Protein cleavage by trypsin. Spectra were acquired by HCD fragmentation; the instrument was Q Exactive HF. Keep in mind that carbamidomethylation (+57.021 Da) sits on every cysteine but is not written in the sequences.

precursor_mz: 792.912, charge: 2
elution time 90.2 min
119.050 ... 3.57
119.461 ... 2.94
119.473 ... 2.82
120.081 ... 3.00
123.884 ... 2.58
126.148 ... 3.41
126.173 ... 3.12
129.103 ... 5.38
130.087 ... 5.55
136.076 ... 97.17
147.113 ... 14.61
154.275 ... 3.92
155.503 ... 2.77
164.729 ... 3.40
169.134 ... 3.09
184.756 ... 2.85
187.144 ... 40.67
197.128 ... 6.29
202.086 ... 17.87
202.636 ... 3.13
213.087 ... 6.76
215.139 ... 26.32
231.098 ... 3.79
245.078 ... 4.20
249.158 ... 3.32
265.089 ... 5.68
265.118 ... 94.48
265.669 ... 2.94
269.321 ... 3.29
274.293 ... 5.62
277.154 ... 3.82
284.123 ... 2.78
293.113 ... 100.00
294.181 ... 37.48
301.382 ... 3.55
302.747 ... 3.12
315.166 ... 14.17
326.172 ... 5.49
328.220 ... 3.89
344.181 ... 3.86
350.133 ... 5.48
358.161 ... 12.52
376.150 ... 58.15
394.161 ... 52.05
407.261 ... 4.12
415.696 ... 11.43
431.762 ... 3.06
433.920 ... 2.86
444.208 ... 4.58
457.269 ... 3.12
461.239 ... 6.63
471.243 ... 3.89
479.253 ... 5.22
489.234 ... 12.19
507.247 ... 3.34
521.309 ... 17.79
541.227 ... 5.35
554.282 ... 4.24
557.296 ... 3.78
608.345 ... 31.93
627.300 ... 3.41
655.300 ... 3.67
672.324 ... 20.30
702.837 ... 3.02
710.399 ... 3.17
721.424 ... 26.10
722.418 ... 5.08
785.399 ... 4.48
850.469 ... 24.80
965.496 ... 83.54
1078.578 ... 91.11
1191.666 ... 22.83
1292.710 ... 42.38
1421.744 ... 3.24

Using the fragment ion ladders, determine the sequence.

From precursor m/z 792.912 and charge 2+, the neutral mass comes to 1583.809 Da.

y series, C-terminal residue first, counted from water plus a proton (19.018):
y1 147.113: +128.095 = K
y2 294.181: +147.068 = F
y3 407.261: +113.080 = L/I
y4 521.309: +114.048 = N
y5 608.345: +87.036 = S
y6 721.424: +113.079 = L/I
y7 850.469: +129.045 = E
y8 965.496: +115.027 = D
y9 1078.578: +113.082 = L/I
y10 1191.666: +113.088 = L/I
y11 1292.710: +101.044 = T
y12 1421.744: +129.034 = E
Gap from the last y ion to MH+: 163.07 = Y

b series | from N-terminus | start H+ (1.007):
b2 293.113: +292.106 = tentatively E + Y, order unknown
b3 394.161: +101.048 = T
b4 507.247: +113.086 = L/I

Match: YETLLDELSNIFK, calculated mass 1583.808 Da. The ladders do not distinguish L from I.

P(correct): 99%
Peak identities:
120.081 → imm(F)
129.103 → y1-H2O
130.087 → y1-NH3
136.076 → imm(Y)
147.113 → y1
187.144 → TL-CO internal
197.128 → TL-H2O internal
213.087 → ET-H2O internal
215.139 → TL internal
231.098 → ET internal
245.078 → DE internal
265.118 → a2
277.154 → y2-NH3
293.113 → b2
294.181 → y2
315.166 → LSN internal
326.172 → ETL-H2O internal
344.181 → ETL internal
358.161 → LDE internal
376.150 → b3-H2O
394.161 → b3
407.261 → y3
444.208 → ELSN internal
457.269 → ETLL internal
471.243 → LLDE internal
479.253 → a4
489.234 → b4-H2O
507.247 → b4
521.309 → y4
608.345 → y5
721.424 → y6
850.469 → y7
965.496 → y8
1078.578 → y9
1191.666 → y10
1292.710 → y11
1421.744 → y12